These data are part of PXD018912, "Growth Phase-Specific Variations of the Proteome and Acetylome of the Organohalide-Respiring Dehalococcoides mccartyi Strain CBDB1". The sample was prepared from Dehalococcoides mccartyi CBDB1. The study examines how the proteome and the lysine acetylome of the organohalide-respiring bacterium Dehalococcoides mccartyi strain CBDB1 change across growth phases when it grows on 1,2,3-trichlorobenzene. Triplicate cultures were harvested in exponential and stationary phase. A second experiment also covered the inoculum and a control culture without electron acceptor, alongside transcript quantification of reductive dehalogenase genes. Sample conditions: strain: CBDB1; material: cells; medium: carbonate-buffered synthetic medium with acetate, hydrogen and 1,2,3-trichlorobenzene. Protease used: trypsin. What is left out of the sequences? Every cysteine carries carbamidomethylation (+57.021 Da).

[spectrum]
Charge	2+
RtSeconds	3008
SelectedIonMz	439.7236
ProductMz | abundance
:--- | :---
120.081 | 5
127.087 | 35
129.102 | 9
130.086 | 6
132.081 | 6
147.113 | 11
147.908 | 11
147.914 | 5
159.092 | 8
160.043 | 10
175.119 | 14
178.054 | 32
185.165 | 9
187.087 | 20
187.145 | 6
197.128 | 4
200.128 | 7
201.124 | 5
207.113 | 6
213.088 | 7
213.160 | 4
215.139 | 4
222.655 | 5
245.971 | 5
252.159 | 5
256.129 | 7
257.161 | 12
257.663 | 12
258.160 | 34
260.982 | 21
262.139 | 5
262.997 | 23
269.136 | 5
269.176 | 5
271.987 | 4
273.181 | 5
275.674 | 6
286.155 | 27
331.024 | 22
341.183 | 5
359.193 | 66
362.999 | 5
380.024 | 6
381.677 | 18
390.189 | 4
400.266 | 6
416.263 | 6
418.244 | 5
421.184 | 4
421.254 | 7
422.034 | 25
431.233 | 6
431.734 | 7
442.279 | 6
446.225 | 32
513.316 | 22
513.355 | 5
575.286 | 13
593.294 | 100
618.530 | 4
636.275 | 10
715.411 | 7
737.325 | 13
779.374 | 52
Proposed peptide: VWFSPDK 0.99
Elemental formula: C43H59N9O11
Theoretical neutral mass: 877.4334 Da
Mass error: -0.9 ppm
Cleavages seen: 6 of 6
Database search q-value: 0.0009
From protein: Reductive dehalogenase (CVH13_01062, A0A2J1DWK1)
Location: 205-211
Species: Dehalococcoides mccartyi
Neutral mass: 877.433 Da
Fragment ions: 147.113 y1; 262.139 y2; 359.193 y3; 446.225 y4; 593.294 y5; 779.374 y6; 390.189 y6 2+; 286.155 b2; 129.102 y1-H2O; 130.086 y1-NH3; 341.183 y3-H2O; 575.286 y5-H2O; 381.677 y6-NH3 2+; 258.160 a2; 213.088 int. PD; 421.184 int. WFS; 120.081 imm. F; 159.092 imm. W